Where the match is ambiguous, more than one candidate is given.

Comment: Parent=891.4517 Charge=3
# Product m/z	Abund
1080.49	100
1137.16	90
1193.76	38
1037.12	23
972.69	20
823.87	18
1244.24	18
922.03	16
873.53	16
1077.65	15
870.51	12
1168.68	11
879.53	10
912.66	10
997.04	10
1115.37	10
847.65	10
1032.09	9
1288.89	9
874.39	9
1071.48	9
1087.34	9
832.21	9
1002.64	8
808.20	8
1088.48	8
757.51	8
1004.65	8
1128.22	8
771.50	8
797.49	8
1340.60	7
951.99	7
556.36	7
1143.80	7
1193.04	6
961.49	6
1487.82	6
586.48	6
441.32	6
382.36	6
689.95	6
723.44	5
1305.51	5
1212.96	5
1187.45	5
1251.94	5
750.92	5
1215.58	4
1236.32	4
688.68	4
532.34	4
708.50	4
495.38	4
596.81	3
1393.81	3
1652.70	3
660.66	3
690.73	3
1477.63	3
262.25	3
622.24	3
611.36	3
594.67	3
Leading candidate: NATLLSETSTIYELITNREDNFK
P(correct): 99%
Error: -0.3 ppm; Matched intensity: 55%; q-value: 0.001; Protein match: 2-succinyl-5-enolpyruvyl-6-hydroxy-3-cyclohexene-1-carboxylate synthase (menD, A6QFQ3); Measured neutral mass: 2671.333 Da
Labelled peaks:
- y4++, 262.25
- b4-H2O+, 382.36
- b5-H2O+, 495.38
- y11++, 689.95
- y12++, 771.50
- y6+, 808.20
- y21-H2O+++, 823.87
- y22-H2O+++, 847.65
- y15++, 922.03
- y16++, 972.69
- y17++, 1037.12
- y18-H2O++, 1071.48
- y18++, 1080.49
- y19-H2O++, 1128.22
- y19++, 1137.16
- y20++, 1193.76
- y21++, 1244.24

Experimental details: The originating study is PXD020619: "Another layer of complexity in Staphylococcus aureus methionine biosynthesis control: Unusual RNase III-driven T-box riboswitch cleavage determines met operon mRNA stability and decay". The sample was prepared from Staphylococcus aureus subsp. aureus str. Newman. Glass-bead lysis, TCEP reduction, iodoacetamide alkylation, tryptic in-solution digest, C18 ZipTip desalting; nanoLC (20 cm C18, 180 min acetonitrile gradient) on Orbitrap Elite/Velos Pro, full scan at 60,000 resolution, top-20 CID MS/MS in ion trap. Digestion protease: trypsin. The fragment scans are low resolution (about ±0.5 m/z).